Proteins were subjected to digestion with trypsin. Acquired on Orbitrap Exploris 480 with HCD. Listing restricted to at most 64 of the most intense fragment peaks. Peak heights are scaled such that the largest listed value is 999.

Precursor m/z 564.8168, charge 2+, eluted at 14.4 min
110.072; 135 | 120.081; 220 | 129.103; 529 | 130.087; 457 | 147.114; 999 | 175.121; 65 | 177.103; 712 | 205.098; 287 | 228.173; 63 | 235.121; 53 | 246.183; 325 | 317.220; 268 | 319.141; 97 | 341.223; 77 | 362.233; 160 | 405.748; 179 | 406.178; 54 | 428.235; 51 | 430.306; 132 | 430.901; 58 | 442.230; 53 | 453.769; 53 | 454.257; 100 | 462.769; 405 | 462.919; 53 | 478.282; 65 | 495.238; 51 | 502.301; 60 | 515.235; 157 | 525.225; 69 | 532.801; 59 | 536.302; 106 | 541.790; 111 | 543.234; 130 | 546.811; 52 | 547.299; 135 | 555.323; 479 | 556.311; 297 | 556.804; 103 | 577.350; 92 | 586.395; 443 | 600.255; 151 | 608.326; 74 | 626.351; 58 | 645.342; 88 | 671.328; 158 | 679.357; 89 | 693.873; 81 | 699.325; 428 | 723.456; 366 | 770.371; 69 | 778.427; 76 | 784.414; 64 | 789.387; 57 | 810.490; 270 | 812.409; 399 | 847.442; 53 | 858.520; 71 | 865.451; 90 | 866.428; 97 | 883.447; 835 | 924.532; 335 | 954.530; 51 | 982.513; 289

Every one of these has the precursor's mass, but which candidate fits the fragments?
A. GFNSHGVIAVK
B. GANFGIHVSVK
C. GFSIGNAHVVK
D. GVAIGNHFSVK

Which one? A, GFNSHGVIAVK.

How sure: 99%
Assigned peaks: 147.114 [y1], 246.183 [y2], 317.220 [y3], 430.306 [y4], 586.395 [y6], 723.456 [y7], 362.233 [y7 2+], 810.490 [y8], 405.748 [y8 2+], 924.532 [y9], 462.769 [y9 2+], 536.302 [y10 2+], 205.098 [b2], 319.141 [b3], 406.178 [b4], 543.234 [b5], 600.255 [b6], 699.325 [b7], 812.409 [b8], 883.447 [b9], 442.230 [b9 2+], 982.513 [b10], 129.103 [y1-H2O], 130.087 [y1-NH3], 228.173 [y2-H2O], 453.769 [y9-H2O 2+], 454.257 [y9-NH3 2+], 525.225 [b5-H2O], 866.428 [b9-NH3], 177.103 [a2], 515.235 [a5], 671.328 [a7], 784.414 [a8], 341.223 [int(GVIA)], 110.072 [H immonium], 120.081 [F immonium]